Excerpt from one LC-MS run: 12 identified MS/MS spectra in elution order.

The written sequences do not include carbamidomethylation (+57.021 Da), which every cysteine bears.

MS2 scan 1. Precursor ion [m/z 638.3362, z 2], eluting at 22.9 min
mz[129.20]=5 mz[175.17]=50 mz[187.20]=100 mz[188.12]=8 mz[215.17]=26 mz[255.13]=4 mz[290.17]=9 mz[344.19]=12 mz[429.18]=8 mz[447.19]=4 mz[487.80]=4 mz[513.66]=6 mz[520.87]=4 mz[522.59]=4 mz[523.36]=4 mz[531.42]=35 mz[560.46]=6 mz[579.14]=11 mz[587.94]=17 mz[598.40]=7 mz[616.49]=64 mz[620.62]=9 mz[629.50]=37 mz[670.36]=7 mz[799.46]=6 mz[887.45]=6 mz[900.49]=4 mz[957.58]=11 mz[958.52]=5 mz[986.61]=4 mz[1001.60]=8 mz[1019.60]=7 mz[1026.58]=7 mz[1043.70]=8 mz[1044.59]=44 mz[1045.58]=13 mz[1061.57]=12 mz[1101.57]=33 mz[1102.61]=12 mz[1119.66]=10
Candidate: TLSGTEQIRDR, very high, 99%
Protein's organism: Mycolicibacterium smegmatis
Marked peaks: y1 at 175.17, a2 at 187.20, b2 at 215.17, y2 at 290.17, y5 2+ at 344.19, y3-NH3 at 429.18, y8 2+ at 487.80, y9 2+ at 531.42, y10 2+ at 587.94, parent-H2O 2+ at 629.50, y5-NH3 at 670.36, y6-NH3 at 799.46, y7-NH3 at 900.49, y8-NH3 at 957.58, b9 at 986.61, y9 at 1061.57, b10 at 1101.57, b10 isotope at 1102.61

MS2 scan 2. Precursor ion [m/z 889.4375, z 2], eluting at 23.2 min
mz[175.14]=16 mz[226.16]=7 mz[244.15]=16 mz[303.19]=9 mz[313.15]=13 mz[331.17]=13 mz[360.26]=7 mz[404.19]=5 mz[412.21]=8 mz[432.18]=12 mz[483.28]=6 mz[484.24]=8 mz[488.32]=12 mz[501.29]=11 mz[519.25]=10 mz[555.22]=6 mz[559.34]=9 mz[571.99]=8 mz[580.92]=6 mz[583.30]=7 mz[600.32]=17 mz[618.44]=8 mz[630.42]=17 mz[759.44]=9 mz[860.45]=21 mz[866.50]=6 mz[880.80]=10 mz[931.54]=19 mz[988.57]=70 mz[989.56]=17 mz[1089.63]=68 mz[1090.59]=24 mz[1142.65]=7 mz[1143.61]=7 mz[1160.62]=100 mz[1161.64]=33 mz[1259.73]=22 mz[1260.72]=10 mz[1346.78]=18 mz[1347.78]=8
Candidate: TSNESVATGATEAAGAGKR, very high, 99%
Protein's organism: Mycolicibacterium smegmatis
Marked peaks: y1 at 175.14, b3 or y2 at 303.19, y3 at 360.26, a4 at 404.19, b4 at 432.18, y5 at 488.32, b5-H2O at 501.29, b5 at 519.25, y6 at 559.34, y13-H2O 2+ at 571.99, y13 2+ at 580.92, b6-H2O at 600.32, b6 at 618.44, y7 at 630.42, y8 at 759.44, y9 at 860.45, parent-H2O 2+ at 880.80, y10 at 931.54, y11 at 988.57, y11 isotope at 989.56, y12 at 1089.63, y12 isotope at 1090.59, y13-H2O at 1142.65, y13 at 1160.62, y13 isotope at 1161.64, y14 at 1259.73, y14 isotope at 1260.72, y15 at 1346.78, y15 isotope at 1347.78

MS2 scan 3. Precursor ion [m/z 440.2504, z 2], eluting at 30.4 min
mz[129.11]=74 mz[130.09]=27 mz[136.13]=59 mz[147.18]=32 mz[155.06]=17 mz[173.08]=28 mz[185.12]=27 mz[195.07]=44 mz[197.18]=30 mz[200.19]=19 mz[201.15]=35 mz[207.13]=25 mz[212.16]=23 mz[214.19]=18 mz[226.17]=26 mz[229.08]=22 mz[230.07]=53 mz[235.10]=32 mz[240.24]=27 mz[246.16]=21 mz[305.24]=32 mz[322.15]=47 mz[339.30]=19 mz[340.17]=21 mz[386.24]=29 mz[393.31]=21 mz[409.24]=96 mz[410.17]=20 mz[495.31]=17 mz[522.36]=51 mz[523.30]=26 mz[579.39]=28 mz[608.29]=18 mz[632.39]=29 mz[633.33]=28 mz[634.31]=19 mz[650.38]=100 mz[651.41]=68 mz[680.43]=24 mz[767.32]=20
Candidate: AGATGYLVK, very high, 99%
Marked peaks: b2 at 129.11, imm. Y at 136.13, y1 at 147.18, b3 at 200.19, y2 at 246.16, b5-H2O at 340.17, y4 at 522.36, y5 at 579.39, y6 at 680.43

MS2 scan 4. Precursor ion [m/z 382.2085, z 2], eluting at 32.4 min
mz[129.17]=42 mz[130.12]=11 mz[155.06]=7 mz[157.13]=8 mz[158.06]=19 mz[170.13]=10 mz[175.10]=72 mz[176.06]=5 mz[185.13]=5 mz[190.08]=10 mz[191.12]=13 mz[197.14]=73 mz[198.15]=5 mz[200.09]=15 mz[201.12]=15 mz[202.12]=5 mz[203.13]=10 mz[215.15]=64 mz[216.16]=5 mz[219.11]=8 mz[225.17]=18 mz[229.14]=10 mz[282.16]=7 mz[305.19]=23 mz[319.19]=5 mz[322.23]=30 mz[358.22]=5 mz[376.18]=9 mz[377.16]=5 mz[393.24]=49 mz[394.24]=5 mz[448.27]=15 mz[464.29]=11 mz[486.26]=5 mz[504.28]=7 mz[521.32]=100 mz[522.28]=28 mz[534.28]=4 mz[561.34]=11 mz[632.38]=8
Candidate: EIGAAFR, very high, 99%
Protein's organism: Mycolicibacterium smegmatis
Marked peaks: y1-H2O at 157.13, y1-NH3 at 158.06, y1 at 175.10, a2 at 215.15, b2-H2O at 225.17, b3-H2O at 282.16, y2-NH3 at 305.19, y2 at 322.23, y3-NH3 at 376.18, y3 at 393.24, y3 isotope at 394.24, y4 at 464.29, y5-NH3 at 504.28, y5 at 521.32, y5 isotope at 522.28, a6 at 561.34

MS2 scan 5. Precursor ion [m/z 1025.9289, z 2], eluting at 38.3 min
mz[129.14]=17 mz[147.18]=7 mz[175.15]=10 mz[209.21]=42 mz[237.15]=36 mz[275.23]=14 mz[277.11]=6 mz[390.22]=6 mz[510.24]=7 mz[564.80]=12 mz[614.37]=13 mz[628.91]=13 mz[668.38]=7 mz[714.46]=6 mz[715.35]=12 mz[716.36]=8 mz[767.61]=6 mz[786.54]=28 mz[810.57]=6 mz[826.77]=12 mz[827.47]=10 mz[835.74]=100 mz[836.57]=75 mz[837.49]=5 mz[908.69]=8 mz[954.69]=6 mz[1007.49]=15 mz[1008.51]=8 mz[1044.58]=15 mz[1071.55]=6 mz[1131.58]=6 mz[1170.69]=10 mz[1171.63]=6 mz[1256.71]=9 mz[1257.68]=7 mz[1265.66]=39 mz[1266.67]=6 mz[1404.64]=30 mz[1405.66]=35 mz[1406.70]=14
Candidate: EEMSGAADESDDEAPAGTIR, high, 90%
Protein's organism: Mycolicibacterium smegmatis
Marked peaks: y1 at 175.15, b3 at 390.22, y6 at 614.37, y7-NH3 at 668.38, b10 at 1007.49, b10 isotope at 1008.51, y10 at 1044.58, y11 at 1131.58

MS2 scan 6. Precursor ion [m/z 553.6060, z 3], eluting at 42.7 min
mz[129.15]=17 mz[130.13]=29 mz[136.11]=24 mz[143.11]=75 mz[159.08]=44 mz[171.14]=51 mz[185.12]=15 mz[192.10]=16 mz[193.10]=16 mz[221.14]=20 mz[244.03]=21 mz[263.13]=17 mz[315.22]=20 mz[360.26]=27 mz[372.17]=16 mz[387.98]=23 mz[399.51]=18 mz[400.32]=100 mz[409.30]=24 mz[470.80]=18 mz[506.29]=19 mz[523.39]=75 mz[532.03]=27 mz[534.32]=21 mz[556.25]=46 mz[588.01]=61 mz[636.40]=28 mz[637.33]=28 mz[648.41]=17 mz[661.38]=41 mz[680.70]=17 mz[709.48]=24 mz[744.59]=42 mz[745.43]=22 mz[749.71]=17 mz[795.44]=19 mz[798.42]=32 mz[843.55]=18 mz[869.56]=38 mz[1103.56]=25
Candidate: AVAGWAYAAHSVDNAR, very high, 99%
Marked peaks: imm. Y at 136.11, a2 at 143.11, imm. W at 159.08, b2 at 171.14, y3 at 360.26, y9 2+ at 470.80, b11-H2O 2+ at 534.32, b6 at 556.25, y11 2+ at 588.01, y6 at 661.38, y12 2+ at 680.70, y13 2+ at 709.48, y14 2+ at 744.59, y7 at 798.42, y8 at 869.56, y10 at 1103.56

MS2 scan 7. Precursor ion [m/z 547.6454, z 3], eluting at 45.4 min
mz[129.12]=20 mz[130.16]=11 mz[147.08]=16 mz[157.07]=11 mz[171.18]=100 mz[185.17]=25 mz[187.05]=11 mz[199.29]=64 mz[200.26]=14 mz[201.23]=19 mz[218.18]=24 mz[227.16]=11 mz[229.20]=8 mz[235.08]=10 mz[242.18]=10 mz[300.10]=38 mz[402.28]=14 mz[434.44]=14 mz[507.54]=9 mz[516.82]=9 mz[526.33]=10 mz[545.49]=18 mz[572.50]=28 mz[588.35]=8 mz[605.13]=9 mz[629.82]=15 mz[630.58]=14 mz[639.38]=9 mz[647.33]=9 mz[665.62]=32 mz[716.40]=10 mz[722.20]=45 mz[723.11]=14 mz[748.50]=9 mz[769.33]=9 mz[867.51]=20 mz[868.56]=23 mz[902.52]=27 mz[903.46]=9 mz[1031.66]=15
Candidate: VVIADLQADKGEALAK, very high, 99%
Marked peaks: y1-H2O at 129.12, y1 at 147.08, a2 at 171.18, b2 at 199.29, y2 at 218.18, y4 at 402.28, y11 2+ at 572.50, y6 at 588.35, y12 2+ at 629.82, b13-NH3 2+ or b13-H2O 2+ at 647.33, y13 2+ at 665.62, y7 at 716.40, y14 2+ at 722.20, y9 at 902.52, y9 isotope at 903.46

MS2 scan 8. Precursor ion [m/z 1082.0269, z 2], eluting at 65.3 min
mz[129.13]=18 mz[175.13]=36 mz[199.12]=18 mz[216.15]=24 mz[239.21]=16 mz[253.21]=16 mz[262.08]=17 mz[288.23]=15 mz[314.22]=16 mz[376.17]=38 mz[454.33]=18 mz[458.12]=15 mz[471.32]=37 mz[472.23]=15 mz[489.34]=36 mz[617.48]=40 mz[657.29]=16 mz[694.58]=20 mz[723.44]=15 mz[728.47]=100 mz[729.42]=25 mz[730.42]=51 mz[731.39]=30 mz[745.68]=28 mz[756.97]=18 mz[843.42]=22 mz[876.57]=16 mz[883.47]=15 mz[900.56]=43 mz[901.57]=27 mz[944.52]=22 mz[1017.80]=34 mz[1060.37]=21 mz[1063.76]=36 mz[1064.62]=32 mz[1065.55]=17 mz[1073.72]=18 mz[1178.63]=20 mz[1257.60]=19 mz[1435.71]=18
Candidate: LRDAGYTELAETDAWPAAGR, high, 90%
Protein's organism: Mycolicibacterium smegmatis
Marked peaks: y1 at 175.13, b2-NH3 at 253.21, y5-NH3 at 454.33, y5 at 471.32, y5 isotope at 472.23, y6 at 657.29, y7 at 728.47, y7 isotope at 729.42, y8 at 843.42, y9 at 944.52, y12 at 1257.60, b13 at 1435.71

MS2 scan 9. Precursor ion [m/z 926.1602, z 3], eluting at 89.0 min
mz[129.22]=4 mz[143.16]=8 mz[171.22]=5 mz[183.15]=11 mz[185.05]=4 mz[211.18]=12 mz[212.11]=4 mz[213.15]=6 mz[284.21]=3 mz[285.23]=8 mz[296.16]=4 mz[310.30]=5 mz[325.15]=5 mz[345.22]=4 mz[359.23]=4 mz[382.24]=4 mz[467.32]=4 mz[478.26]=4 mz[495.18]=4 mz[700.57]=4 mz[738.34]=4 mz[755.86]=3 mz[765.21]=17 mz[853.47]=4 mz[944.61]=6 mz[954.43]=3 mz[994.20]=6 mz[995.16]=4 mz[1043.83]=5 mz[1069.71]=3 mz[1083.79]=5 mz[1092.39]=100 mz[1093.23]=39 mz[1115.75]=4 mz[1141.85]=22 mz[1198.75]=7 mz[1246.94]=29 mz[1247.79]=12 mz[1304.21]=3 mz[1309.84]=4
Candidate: GLNPIVPVVIMDEREPGNITASEAVR, high, 90%
Protein's organism: Mycolicibacterium smegmatis
Marked peaks: b2 at 171.22, b3 at 285.23, y3 at 345.22, b4 at 382.24, b5-NH3 at 478.26, b5 at 495.18, y13 2+ at 700.57, y14 2+ at 765.21, y17 2+ at 944.61, y18 2+ at 994.20, y19 2+ at 1043.83, y20 2+ at 1092.39, b11-H2O at 1115.75, y21 2+ at 1141.85, y23 2+ at 1246.94

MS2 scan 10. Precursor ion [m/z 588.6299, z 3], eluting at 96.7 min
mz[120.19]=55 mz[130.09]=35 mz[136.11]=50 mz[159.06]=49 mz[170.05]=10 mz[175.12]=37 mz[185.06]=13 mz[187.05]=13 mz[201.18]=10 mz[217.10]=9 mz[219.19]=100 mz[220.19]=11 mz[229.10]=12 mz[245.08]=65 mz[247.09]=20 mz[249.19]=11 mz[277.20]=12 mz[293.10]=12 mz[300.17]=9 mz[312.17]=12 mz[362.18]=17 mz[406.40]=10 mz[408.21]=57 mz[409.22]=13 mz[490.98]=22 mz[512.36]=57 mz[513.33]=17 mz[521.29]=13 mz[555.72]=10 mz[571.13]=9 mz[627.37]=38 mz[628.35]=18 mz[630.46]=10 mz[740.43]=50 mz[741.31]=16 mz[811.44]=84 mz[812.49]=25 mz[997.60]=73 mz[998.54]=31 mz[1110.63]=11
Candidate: FVDEYLWALDSLHR, very high, 99%
Marked peaks: imm. F at 120.19, imm. Y at 136.11, imm. W at 159.06, y1 at 175.12, a2 at 219.19, b2-H2O at 229.10, b2 at 247.09, y2 at 312.17, b3 at 362.18, y7 2+ at 406.40, y3-NH3 at 408.21, y3-NH3 isotope at 409.22, y4 at 512.36, y4 isotope at 513.33, y9 2+ at 555.72, y5 at 627.37, y5 isotope at 628.35, y6 at 740.43, y6 isotope at 741.31, y7 at 811.44, y7 isotope at 812.49, y8 at 997.60, y8 isotope at 998.54, y9 at 1110.63

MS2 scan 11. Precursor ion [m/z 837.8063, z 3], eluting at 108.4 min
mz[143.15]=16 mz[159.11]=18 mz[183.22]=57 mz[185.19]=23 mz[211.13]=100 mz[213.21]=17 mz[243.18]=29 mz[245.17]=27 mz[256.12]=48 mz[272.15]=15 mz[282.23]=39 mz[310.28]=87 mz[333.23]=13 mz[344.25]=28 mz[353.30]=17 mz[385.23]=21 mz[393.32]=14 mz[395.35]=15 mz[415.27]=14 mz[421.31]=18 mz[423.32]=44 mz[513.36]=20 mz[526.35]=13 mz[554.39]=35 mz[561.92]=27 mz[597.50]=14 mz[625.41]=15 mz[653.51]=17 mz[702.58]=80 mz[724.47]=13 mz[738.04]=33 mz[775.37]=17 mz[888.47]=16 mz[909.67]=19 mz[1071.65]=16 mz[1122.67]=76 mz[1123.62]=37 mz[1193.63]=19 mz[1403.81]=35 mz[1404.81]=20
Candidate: AAIEPLVLMVAPLAPHLAEELWK, very high, 99%
Protein's organism: Mycolicibacterium smegmatis
Marked peaks: b2 at 143.15, imm. W at 159.11, b3 at 256.12, y2 at 333.23, b4 at 385.23, y8 2+ at 513.36, y9 2+ at 561.92, y10 2+ at 597.50, y12 2+ at 702.58, y13 2+ at 738.04, y6 at 775.37, y7 at 888.47, y16 2+ at 909.67, y9 at 1122.67, y9 isotope at 1123.62, y10 at 1193.63, y12 at 1403.81, y12 isotope at 1404.81

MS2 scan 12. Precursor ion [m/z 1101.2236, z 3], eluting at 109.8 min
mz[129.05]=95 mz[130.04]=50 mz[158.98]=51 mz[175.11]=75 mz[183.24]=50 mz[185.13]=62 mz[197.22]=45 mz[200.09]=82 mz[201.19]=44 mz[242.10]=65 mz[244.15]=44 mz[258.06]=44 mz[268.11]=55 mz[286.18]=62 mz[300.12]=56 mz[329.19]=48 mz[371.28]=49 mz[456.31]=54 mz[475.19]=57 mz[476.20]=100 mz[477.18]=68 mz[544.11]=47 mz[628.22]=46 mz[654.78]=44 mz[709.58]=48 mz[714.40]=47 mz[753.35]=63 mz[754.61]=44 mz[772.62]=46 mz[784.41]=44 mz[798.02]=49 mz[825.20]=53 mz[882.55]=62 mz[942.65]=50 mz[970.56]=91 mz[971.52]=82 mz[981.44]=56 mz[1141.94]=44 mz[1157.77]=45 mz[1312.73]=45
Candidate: AQLKPLVFEGTQFGGALMTTTEVENYPGFR, high, 90%
Protein's organism: Mycolicibacterium smegmatis
Marked peaks: y1 at 175.11, b2 at 200.09, y4 at 476.20, y6 at 753.35, y7 at 882.55, y8 at 981.44, b12 or y11 at 1312.73

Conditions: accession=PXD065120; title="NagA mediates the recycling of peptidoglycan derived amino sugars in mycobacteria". Sample origin: Mycolicibacterium smegmatis. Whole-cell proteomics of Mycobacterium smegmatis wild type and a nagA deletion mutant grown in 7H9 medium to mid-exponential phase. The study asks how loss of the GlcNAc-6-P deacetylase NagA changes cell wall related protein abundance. Sample conditions: material: whole cells; medium: Middlebrook 7H9; time: mid-exponential phase (OD600 0.8); genotype: wild type. The digest was prepared with trypsin. MS/MS acquired on Orbitrap Fusion. The fragment scans are low resolution (about ±0.5 m/z).